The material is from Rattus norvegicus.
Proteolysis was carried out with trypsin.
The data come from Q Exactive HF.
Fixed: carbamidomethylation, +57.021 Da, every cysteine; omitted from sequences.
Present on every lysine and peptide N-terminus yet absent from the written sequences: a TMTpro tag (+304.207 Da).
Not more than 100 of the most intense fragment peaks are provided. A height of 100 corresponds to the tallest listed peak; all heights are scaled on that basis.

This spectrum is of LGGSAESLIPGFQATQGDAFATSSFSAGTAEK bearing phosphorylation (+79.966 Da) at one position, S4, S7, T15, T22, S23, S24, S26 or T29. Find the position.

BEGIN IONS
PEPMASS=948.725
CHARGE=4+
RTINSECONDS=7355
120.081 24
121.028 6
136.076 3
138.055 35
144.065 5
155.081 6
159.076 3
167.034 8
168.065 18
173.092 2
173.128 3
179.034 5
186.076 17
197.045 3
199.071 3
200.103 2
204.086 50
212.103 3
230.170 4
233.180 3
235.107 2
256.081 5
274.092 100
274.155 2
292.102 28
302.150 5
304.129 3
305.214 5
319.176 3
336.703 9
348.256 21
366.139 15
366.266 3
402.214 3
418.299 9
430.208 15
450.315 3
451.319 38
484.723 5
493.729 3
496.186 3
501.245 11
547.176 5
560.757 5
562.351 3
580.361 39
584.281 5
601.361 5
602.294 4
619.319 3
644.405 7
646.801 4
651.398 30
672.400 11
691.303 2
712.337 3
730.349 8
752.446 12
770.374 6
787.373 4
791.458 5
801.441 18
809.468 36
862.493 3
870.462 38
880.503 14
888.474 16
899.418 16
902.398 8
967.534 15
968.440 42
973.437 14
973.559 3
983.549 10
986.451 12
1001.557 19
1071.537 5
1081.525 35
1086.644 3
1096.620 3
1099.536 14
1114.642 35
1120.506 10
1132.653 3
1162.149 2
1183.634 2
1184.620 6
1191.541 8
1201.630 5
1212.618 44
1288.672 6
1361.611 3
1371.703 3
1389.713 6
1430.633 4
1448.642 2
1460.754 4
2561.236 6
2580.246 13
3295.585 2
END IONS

LGGS[Phospho]AESLIPGFQATQGDAFATSSFSAGTAEK, with S4 as the site. The observation of b5 at 770.374 and b6 at 899.418 is consistent with S4 and inconsistent with S7. ion(s): b6 at 899.418, b8 at 1099.536 and b9 at 1212.618 | fits: S4 | does not fit: T15. What is seen for b6 at 899.418, b8 at 1099.536 and b9 at 1212.618 fits S4 and does not fit T22.

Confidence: firm
Peak annotations: 451.32 -> y1, 580.36 -> y2, 651.40 -> y3, 752.45 -> y4, 809.47 -> y5, 880.50 -> y6, 967.53 -> y7, 1201.63 -> y9, 1288.67 -> y10, 1389.71 -> y11, 1460.75 -> y12, 2580.25 -> y23, 418.30 -> b1, 770.37 -> b5, 899.42 -> b6, 986.45 -> b7, 1099.54 -> b8, 1212.62 -> b9, 562.35 -> y2-H2O, 791.46 -> y5-H2O, 862.49 -> y6-H2O, 1183.63 -> y9-H2O, 1184.62 -> y9-NH3, 1371.70 -> y11-H2O, 601.36 -> b4-H3PO4, 672.40 -> b5-H3PO4, 801.44 -> b6-H3PO4, 888.47 -> b7-H3PO4, 968.44 -> b7-H2O, 1001.56 -> b8-H3PO4, 1081.53 -> b8-H2O, 1114.64 -> b9-H3PO4, 1071.54 -> a8, 155.08 -> PG internal, 159.08 -> SA internal, 173.09 -> AT internal, 200.10 -> QA internal, 235.11 -> SF internal, 302.15 -> PGF internal, 430.21 -> PGFQ internal, 501.25 -> PGFQA internal, 602.29 -> PGFQAT internal, 120.08 -> immonium F, 305.21 -> intact tag